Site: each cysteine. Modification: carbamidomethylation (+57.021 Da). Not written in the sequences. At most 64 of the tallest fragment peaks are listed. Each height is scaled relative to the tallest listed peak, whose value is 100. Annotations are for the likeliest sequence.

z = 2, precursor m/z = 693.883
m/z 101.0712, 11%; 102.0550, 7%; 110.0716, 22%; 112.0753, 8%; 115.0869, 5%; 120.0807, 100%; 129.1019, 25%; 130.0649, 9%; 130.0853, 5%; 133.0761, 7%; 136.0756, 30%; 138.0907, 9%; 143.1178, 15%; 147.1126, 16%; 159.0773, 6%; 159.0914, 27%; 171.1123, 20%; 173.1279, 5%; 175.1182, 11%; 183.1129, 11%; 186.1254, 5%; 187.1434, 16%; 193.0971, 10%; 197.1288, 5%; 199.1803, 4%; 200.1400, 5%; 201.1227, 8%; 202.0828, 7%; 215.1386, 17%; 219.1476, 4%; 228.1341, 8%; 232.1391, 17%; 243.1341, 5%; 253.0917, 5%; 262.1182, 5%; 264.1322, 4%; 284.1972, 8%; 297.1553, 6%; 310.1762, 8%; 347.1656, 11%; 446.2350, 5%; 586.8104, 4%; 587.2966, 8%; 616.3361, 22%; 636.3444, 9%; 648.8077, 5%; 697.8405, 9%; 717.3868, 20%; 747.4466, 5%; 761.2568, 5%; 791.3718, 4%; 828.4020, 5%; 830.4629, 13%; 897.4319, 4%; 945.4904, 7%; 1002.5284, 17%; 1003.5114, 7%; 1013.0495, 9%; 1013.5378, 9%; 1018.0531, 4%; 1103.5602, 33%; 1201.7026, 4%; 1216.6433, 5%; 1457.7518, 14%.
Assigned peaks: 175.1182 is y1 +R | 232.1391 is y2 +G | 347.1656 is y3 +N[+0.9840] | 446.2350 is y4 +V | 616.3361 is y6 +GI | 717.3868 is y7 +T | 830.4629 is y8 +L | 945.4904 is y9 +D | 1002.5284 is y10 +G | 1103.5602 is y11 +T | 1216.6433 is y12 +L | 171.1123 is b2 +VA | 284.1972 is b3 +L | 143.1178 is a2
Suggested sequence: VALTGDLTGIVN[+0.9840]GR
Match confidence: 99%
Other candidates: none
Mods: deamidation on N12; Chemical formula: C59H103N17O21; Matched intensity: 28%; Bond coverage: 11 of 13; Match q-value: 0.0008; Measured neutral mass: 1385.751 Da

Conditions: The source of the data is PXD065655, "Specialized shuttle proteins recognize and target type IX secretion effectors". Taxonomy: Flavobacterium johnsoniae. The sample: strain: CJ1827 (streptomycin-resistant derivative of ATCC 17061); material: cell lysate; medium: Casitone Yeast Extract (CYE); extract: anti-GFP co-immunoprecipitation after DSSO cross-linking. The protein sample was treated with trypsin for digestion. Data acquired on Q Exactive Plus. Fragment m/z values are singly charged equivalents where a charge could be assigned, and as recorded otherwise.